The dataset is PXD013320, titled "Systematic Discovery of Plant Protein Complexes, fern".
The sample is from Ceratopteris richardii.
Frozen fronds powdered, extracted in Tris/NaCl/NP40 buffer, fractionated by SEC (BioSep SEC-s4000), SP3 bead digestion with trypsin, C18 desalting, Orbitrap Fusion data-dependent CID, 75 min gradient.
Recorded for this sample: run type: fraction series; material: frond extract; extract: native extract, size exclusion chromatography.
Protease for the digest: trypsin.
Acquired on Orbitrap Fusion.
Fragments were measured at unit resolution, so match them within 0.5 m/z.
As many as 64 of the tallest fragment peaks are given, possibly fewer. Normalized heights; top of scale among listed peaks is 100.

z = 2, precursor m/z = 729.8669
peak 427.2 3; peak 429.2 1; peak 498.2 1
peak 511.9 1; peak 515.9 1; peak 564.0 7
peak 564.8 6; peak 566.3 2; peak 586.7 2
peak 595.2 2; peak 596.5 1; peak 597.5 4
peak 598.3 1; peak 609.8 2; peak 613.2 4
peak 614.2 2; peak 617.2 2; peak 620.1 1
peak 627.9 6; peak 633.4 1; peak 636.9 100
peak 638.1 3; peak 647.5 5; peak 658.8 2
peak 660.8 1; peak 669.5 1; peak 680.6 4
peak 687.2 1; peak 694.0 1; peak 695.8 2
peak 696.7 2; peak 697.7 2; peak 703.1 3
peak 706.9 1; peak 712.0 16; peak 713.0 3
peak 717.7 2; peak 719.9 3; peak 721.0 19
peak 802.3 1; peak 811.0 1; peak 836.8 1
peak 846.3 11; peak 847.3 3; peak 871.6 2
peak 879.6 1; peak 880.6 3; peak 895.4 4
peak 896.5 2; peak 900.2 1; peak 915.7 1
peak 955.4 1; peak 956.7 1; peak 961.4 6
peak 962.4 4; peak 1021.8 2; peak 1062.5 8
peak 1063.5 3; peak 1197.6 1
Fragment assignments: 846.3 y7, 961.4 y8, 1062.5 y9, 636.9 y11++, 613.2 b6, 721.0 parent-H2O++, 847.3 y7 isotope, 962.4 y8 isotope, 1063.5 y9 isotope
Potential peptides:
1) VSPLTDPNMLESR (prob. 99%)
PTMs: none
Molecular formula: C61H103N17O22S
Monoisotopic mass: 1457.7184 Da
Explained intensity: 56%
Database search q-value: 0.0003
Order not fixed by the main ion series: V1-S2, P3-L4, P7-R13